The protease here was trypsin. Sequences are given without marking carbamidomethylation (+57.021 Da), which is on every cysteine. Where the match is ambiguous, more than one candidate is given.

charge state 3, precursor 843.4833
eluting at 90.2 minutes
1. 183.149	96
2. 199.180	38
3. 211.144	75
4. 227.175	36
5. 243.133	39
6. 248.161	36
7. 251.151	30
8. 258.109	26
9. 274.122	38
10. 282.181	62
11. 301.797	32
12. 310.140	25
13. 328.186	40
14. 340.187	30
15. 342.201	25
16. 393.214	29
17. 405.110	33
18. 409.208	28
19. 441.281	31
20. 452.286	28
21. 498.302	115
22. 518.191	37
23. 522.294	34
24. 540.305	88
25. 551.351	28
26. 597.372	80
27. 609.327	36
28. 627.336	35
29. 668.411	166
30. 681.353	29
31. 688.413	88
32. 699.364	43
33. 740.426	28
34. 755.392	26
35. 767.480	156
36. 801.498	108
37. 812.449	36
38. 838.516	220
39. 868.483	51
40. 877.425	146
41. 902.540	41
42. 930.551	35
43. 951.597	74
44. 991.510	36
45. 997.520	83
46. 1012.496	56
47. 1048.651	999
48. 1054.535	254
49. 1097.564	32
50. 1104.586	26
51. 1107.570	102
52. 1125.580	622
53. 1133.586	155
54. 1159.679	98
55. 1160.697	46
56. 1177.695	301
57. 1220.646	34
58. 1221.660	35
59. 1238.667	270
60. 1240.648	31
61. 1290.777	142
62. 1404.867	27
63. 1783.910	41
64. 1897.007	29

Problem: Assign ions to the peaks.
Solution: 248.161 [y2 +TK] | 498.302 [y4 +HI] | 597.372 [y5 +V] | 668.411 [y6 +A] | 767.480 [y7 +V] | 838.516 [y8 +A] | 951.597 [y9 +L] | 1048.651 [y10 +P] | 1177.695 [y11 +E] | 1290.777 [y12 +I] | 211.144 [b2 +LP] | 340.187 [b3 +E] | 540.305 [b5 +TV] | 627.336 [b6 +S] | 740.426 [b7 +L] | 868.483 [b8 +Q] | 997.520 [b9 +E] | 1054.535 [b10 +G] | 1125.580 [b11 +A] | 1238.667 [b12 +L] | 1159.679 [y11-H2O] | 522.294 [b5-H2O] | 609.327 [b6-H2O] | 1107.570 [b11-H2O] | 1220.646 [b12-H2O] | 183.149 [a2] | 199.180 [int LI-CO] | 227.175 [int LI] | 243.133 [int IE] | 251.151 [int HI] | 258.109 [int QE] | 282.181 [int PLA] | 452.286 [int PLAVA] | 1221.660 [b12-H2O iso1]

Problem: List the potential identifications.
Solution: LPETVSLQEGALIEPLAVAVHITK (confident, 98%)

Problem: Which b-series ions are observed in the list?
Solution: b2, b3, b5, b6, b7, b8, b9, b10, b11 and b12.

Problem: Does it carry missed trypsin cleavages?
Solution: No missed sites.